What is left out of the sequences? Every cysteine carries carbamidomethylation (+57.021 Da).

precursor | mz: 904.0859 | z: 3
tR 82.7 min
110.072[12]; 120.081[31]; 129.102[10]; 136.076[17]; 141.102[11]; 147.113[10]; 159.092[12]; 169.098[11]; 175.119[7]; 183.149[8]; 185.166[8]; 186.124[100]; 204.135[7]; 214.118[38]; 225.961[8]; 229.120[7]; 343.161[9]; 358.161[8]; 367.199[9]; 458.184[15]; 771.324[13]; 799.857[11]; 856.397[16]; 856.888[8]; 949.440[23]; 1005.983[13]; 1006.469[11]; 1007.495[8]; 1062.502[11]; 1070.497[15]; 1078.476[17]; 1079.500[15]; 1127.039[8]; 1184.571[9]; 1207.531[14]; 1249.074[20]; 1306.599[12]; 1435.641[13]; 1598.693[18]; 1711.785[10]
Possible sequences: {"NVEDIELWLYEVEGHLSSDDYGK": 0.99}
Mods: none; Formula: C121H176N28O43; Mass error: -3.2 ppm; Backbone bonds with an ion: 16 of 22; Measured neutral mass: 2709.236 Da; Order taken from the database: N1-V2, G14-L16, S17-D20
Peak identities: 186.124 a_2+; 214.118 b_2+; 949.440 y_16++; 1249.074 y_21++; 1598.693 y_14+; 1078.476 y_10+; 136.076 imm(Y); 856.397 y_15++; 1070.497 y_18++; 458.184 b_4+; 1207.531 y_11+; 771.324 y_7+; 1435.641 y_13+; 1005.983 y_17++; 159.092 imm(W); 110.072 imm(H); 1306.599 y_12+; 799.857 y_14++; 129.102 y_1-H2O+; 147.113 y_1+; 1711.785 y_15+; 343.161 b_3+; 367.199 y_3+; 1184.571 y_20++; 1127.039 y_19++; 358.161 internal-EDI; 204.135 y_2+; 229.120 internal-VE

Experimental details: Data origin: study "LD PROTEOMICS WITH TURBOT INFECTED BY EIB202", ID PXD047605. Origin (species): Scophthalmus maximus. Experimental condition: material: liver lipid droplets; time: 48 hours post-injection; treatment: PBS injection (control). For digestion, trypsin was used. Run on Q Exactive HF, fragmented with HCD.